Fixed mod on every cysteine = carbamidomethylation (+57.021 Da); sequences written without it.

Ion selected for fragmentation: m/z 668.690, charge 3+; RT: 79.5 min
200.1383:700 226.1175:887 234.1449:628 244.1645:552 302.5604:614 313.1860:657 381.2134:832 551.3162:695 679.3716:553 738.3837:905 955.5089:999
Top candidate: AKSPEPQLAQFQQGLFSK
Est. probability: 90%
Also possible: none close
Formula: C91H142N24O27
Theoretical neutral mass: 2003.0476 Da
Explained intensity: 73%
Source protein: Molecular chaperone DnaJ (dnaJ, A0ACD4BAN5)
Location: 346-363
Marked peaks:
m/z 234.1449: y2
m/z 381.2134: y3
m/z 551.3162: y5
m/z 679.3716: y6
m/z 200.1383: b2
m/z 738.3837: b7
m/z 226.1175: internal-PQ
m/z 313.1860: internal-KSP

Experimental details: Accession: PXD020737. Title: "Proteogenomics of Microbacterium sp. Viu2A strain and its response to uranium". The specimen is from Microbacterium sp. Experimental condition: strain: Viu2A. The digest was prepared with trypsin. Acquired on Q Exactive HF.